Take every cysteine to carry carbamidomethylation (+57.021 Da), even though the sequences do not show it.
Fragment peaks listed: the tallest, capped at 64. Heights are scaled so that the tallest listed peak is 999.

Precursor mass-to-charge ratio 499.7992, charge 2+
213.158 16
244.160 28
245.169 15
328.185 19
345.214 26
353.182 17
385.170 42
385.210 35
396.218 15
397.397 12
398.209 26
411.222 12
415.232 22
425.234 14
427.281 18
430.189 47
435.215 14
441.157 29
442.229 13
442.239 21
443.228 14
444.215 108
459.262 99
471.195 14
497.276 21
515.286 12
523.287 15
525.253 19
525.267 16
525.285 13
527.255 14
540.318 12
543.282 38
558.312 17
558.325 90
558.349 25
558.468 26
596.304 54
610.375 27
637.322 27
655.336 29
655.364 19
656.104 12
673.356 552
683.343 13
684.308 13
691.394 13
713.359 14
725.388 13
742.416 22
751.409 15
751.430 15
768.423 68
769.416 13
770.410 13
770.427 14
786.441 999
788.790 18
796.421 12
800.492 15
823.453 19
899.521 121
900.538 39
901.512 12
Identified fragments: 345.214 (y3), 459.262 (y4), 558.325 (y5), 673.356 (y6), 786.441 (y7), 899.521 (y8), 213.158 (b2), 328.185 (y3-NH3), 442.229 (y4-NH3), 540.318 (y5-H2O), 655.336 (y6-H2O), 768.423 (y7-H2O), 769.416 (y7-NH3), 385.210 (y7-NH3++)
Sequence: VIIDVNTPK - confident
Mods: none
Formula: C45H79N11O14
Theoretical neutral mass: 997.5808 Da
Error: +3.1 ppm
Explained intensity: 66%
Peptide ends: one end was not made by the enzyme

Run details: The study's record names Pichia kudriavzevii and Pichia kluyveri. The study examines the physiological strategies by which native Pichia yeasts antagonise the grey mould fungus Botrytis cinerea. Proteomes of Pichia kluyveri and Pichia kudriavzevii grown in mono-culture were profiled by label-free proteomics; only one run per species is deposited here. The peptides come from proteins digested with trypsin. The mass spectrometer used for acquisition was timsTOF Pro.